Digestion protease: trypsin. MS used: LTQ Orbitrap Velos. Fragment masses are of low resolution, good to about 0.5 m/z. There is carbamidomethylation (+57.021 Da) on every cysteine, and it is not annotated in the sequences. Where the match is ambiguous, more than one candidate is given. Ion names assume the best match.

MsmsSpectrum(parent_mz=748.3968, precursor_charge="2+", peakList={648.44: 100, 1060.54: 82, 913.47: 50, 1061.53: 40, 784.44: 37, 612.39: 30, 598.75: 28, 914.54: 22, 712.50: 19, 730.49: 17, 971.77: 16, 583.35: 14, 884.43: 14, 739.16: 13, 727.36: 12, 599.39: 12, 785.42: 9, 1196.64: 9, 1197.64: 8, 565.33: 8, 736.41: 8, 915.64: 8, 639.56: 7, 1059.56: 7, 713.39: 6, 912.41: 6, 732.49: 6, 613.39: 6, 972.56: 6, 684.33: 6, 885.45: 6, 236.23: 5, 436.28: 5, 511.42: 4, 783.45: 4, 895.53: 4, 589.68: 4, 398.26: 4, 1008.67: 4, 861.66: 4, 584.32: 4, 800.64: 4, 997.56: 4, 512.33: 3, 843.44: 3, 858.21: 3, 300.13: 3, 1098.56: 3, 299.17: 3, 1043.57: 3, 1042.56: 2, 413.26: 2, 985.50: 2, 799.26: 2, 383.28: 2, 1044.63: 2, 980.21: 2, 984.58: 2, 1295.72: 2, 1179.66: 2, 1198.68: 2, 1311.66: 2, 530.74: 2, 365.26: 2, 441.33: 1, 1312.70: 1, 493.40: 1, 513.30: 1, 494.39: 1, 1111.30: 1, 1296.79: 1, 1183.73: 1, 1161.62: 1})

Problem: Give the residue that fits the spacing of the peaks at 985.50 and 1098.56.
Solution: The spacing of 113.06 matches leucine or isoleucine (L/I), whose residue mass is 113.08.

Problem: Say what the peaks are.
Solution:
299.17: y2 +NR[+10.0083]
398.26: y3 +V
511.42: y4 +L
612.39: y5 +T
727.36: y6 +D
784.44: y7 +G
913.47: y8 +E
1060.54: y9 +F
1196.64: y10 +K[+8.0142]
598.75: y10²⁺
648.44: y11²⁺ +V
300.13: b3 +AEV
436.28: b4 +K[+8.0142]
583.35: b5 +F
712.50: b6 +E
884.43: b8 +GD
985.50: b9 +T
1098.56: b10 +L
1197.64: b11 +V
1311.66: b12 +N
895.53: y8-H2O
1042.56: y9-H2O
1043.57: y9-NH3
565.33: b5-H2O
739.16: p-H2O²⁺
584.32: b5 M+1
613.39: y5 M+1
713.39: b6 M+1
785.42: y7 M+1
885.45: b8 M+1
914.54: y8 M+1
1044.63: y9-NH3 M+1
1061.53: y9 M+1
1198.68: b11 M+1
1312.70: b12 M+1

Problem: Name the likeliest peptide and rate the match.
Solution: AEVK[+8.0142]FEGDTLVNR[+10.0083] (99%)

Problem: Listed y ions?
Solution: y2, y3, y4, y5, y6, y7, y8, y9, y10 and y11.